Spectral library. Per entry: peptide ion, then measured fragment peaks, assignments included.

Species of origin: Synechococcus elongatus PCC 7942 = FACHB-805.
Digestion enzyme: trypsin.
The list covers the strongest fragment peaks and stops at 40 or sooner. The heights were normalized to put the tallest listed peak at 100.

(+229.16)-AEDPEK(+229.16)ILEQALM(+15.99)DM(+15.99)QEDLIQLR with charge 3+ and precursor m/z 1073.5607
110.072 11
120.081 10
136.076 11
175.119 36 y1
230.170 76 intact tag
248.181 25
273.212 10 a1
288.203 8 y2
301.207 12 b1
343.254 9
376.276 19
416.262 11 y3
430.250 14 b2
545.277 100 b3
564.819 17 b6++
621.361 20 b7++
642.430 32 y5
677.903 18 b8++
742.425 26 b9++
792.456 8
806.454 24 b10++
806.955 26 b10++ iso1
828.450 9
841.972 25 b11++
842.474 34 b11++ iso1
899.015 14
997.541 8 y8-NH3
998.506 14
1031.230 50
1049.612 21
1052.562 18
1082.217 11
1097.595 19 y9-CH4SO
1212.618 8 y10-CH4SO
1274.207 24
1295.658 12
1296.663 12
1306.208 8
1409.748 8
1480.782 9
ID confidence: confident

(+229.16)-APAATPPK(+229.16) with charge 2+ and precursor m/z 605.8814
110.423 5
123.100 5
158.131 5
173.150 9
175.157 6
180.119 5
186.153 9
212.182 100
229.186 14
230.170 97 intact tag
235.857 5
240.587 6
245.181 5
248.181 54
273.212 16 a1
301.207 20 b1
330.279 11
331.281 18
339.257 34
340.261 38
344.215 6
376.232 5
376.276 17 y1
392.758 5
398.269 14
398.288 10
404.199 7
442.021 5
470.251 5
473.286 7
473.329 7 y2
486.278 5
524.267 5
540.335 9 b4
570.382 42 y3
641.380 9 b5
699.132 5
910.553 13 y7
1056.639 5
1232.499 5
ID confidence: confident

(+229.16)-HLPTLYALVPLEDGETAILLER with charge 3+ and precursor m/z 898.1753
110.072 20 Imm-H
120.081 33
136.076 86 Imm-Y
175.119 46 y1
183.149 36 internal LP-CO
211.144 17 internal LP
230.170 51 intact tag
248.181 35
330.705 34 b4-H2O++
339.711 40 b4++
340.187 11 internal PLE
367.229 29 b1
373.250 8
376.276 16
382.255 23
387.248 45 b5-H2O++
396.253 72 b5++
455.213 10 internal PLED
463.787 31
477.784 64 b6++
480.314 66 b2
513.303 36 b7++
530.329 10 y4
660.402 11 b4-H2O
678.414 25 b4
763.503 9 a5
791.498 51 b5
799.479 20
815.499 18 y7
866.008 7
866.510 19
954.561 20 b6
1001.563 47 y9
1025.598 38 b7
1116.590 23 y10
1138.684 19 b8
1237.751 7 b9
1245.633 24 y11
1358.717 12 y12
1455.770 100 y13
ID confidence: confident

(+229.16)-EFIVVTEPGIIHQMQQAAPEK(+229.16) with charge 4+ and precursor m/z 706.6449
110.072 45 Imm-H
120.081 46 Imm-F
136.076 40
155.082 11 internal PG
175.119 19
183.113 10
230.171 77 intact tag
248.181 98
266.125 9 internal HQ
268.165 9 internal PGI
301.690 24 y3++
359.213 13 b1
376.276 67 y1
399.240 9
499.777 16
505.319 25 y2
506.282 26 b2
508.784 8
508.830 7
518.311 8 internal PGIIH
602.371 100 y3
604.853 9
619.366 61 b3
657.414 9
673.409 12 y4
677.383 14
718.434 58 b4
742.908 9
744.446 10 y5
800.422 8
817.415 8
817.503 21 b5
824.449 20
900.540 10 b6-H2O
936.025 9
981.053 8
981.553 11
987.516 9
1047.593 9 b7
1048.597 10 b7 iso1
ID confidence: confident